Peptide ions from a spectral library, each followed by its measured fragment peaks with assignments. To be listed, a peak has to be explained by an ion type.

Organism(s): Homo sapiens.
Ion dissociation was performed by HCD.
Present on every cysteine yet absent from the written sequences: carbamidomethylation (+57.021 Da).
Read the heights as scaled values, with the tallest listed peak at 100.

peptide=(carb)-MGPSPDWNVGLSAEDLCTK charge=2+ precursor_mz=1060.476
147.06 (7.1) [a1]
157.10 (5.7) [int VG]
159.09 (7.2) [immonium W]
185.09 (8.7) [int PS]
232.07 (19.3) [b2]
242.11 (9.4) [int GPS]
248.16 (7.3) [y2]
388.16 (12.1) [a4]
398.15 (33.9) [b4-H2O]
408.19 (31.1) [y3]
416.16 (16.1) [b4]
513.21 (14.0) [b5]
521.28 (17.7) [y4]
628.24 (32.1) [b6]
636.30 (18.0) [y5]
765.34 (14.1) [y6]
836.38 (14.2) [y7]
852.90 (34.1) [y15++]
923.41 (60.4) [y8]
944.94 (17.4) [y17++]
1027.43 (18.5) [b9]
1051.45 (10.8) [precursor-H2O++]
1051.98 (13.4) [precursor-NH3++]
1093.52 (100.0) [y10]
1192.59 (33.7) [y11]
1306.63 (38.0) [y12]
1704.82 (60.8) [y15]
Certainty: very high, 99%

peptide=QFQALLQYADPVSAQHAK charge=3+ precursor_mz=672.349
101.07 (32.2) [a1]
110.07 (49.7) [immonium H]
120.08 (100.0) [immonium F]
129.10 (39.6) [y1-H2O]
130.09 (12.0) [y1-NH3]
136.08 (94.2) [immonium Y]
147.11 (29.2) [y1]
159.11 (5.4) [int VS-CO]
169.10 (4.8) [int VS-H2O]
169.13 (30.7) [int PV-CO]
181.11 (5.1) [int HA-CO]
185.13 (4.6) [int AL]
187.11 (5.3) [int VS]
197.13 (14.6) [int PV]
201.12 (21.2) [y2-NH3]
209.10 (12.9) [int HA]
235.11 (5.6) [int YA]
242.15 (15.5) [int LQ]
258.14 (11.1) [int VSA]
259.11 (5.8) [b2-NH3]
276.13 (14.3) [b2]
313.19 (4.5) [int QAL]
350.13 (5.1) [int YAD]
355.21 (14.8) [y3]
386.18 (4.5) [b3-H2O]
387.16 (37.0) [b3-NH3]
457.22 (11.9) [b4-H2O]
458.20 (20.1) [b4-NH3]
475.23 (5.9) [b4]
570.30 (12.3) [b5-H2O]
571.29 (6.8) [b5-NH3]
620.31 (4.6) [int PVSAQH]
641.33 (27.9) [y6]
740.40 (4.9) [y7]
837.46 (42.9) [y8]
952.47 (6.4) [y9]
1186.57 (4.6) [y11]
Certainty: very high, 99%

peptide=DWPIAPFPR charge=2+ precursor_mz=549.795
120.08 (6.6) [immonium F]
159.09 (5.5) [immonium W]
175.12 (5.2) [y1]
183.15 (49.2) [int PI-CO]
211.15 (31.8) [int PI]
255.15 (7.4) [y2-NH3]
258.65 (2.5) [y4++]
272.17 (4.5) [y2]
274.12 (41.9) [a2]
282.18 (18.2) [int PIA]
284.11 (12.8) [b2-H2O]
302.12 (20.4) [b2]
399.17 (3.5) [b3]
399.24 (37.8) [y7++]
419.24 (2.4) [y3]
499.27 (1.0) [y4-NH3]
516.30 (62.7) [y4]
570.31 (2.9) [y5-NH3]
587.33 (87.7) [y5]
700.42 (29.5) [y6]
780.44 (1.2) [y7-NH3]
797.47 (100.0) [y7]
Certainty: very high, 99%